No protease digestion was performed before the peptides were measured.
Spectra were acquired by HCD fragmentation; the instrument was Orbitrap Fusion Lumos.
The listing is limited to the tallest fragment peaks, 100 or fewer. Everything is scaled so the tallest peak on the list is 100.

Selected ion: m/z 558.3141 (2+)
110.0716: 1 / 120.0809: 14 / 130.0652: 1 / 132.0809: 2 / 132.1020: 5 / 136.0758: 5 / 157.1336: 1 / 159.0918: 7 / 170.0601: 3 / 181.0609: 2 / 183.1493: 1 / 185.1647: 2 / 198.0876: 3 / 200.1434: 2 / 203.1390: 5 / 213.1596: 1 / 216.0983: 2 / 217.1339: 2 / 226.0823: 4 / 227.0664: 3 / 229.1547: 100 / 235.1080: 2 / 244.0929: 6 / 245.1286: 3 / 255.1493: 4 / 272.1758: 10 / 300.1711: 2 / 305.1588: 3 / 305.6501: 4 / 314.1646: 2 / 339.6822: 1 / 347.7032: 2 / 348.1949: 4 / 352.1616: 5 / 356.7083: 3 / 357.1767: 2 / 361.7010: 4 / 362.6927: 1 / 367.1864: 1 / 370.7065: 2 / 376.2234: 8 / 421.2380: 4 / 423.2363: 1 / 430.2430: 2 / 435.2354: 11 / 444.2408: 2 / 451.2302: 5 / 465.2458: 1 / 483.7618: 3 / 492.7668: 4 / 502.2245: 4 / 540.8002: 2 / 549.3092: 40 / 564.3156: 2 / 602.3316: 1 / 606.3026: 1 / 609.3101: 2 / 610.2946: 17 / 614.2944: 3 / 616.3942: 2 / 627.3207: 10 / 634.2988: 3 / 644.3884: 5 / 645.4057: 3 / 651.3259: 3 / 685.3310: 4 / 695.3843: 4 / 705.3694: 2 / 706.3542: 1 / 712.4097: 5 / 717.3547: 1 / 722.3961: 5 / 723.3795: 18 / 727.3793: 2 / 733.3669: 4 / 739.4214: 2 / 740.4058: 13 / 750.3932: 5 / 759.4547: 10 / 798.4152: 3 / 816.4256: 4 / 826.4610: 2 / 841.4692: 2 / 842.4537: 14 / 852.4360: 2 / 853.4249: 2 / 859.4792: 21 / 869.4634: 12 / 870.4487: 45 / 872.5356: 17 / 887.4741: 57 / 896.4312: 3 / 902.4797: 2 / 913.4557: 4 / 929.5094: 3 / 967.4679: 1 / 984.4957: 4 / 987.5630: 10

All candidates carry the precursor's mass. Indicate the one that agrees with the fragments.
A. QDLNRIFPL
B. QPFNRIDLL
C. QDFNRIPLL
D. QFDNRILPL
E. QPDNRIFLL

A. The number of matched b and y ions is 16 for A, 3 for B, 5 for C, 6 for D and 4 for E.

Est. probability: 0.99
What each peak is: 229.1547 -> y2; 887.4741 -> b7; 870.4487 -> b7-17; 549.3092 -> parent-18(2+); 859.4792 -> a7; 723.3795 -> b6-17; 872.5356 -> y7; 610.2946 -> b5-17; 120.0809 -> imm. F; 740.4058 -> b6; 869.4634 -> b7-18; 435.2354 -> b7-18(2+); 759.4547 -> y6; 987.5630 -> y8; 627.3207 -> b5; 376.2234 -> y3; 244.0929 -> b2; 132.1020 -> y1; 712.4097 -> a6; 722.3961 -> b6-18; 226.0823 -> b2-18; 361.7010 -> b6-18(2+); 305.6501 -> b5-17(2+); 492.7668 -> b8(2+); 483.7618 -> b8-18(2+); 645.4057 -> y5; 305.1588 -> b5-18(2+); 227.0664 -> b2-17; 245.1286 -> int. FP; 370.7065 -> b6(2+); 314.1646 -> b5(2+); 357.1767 -> b3; 216.0983 -> a2; 444.2408 -> b7(2+); 217.1339 -> int. FP-28; 609.3101 -> b5-18
Likely also present: WLVDHVYAI (2+), giving 203.1390 -> y2; 300.1711 -> b2; 602.3316 -> y5; 651.3259 -> b5; 717.3547 -> y6; 750.3932 -> b6; 816.4256 -> y7; 913.4557 -> b7; 929.5094 -> y8; 984.4957 -> b8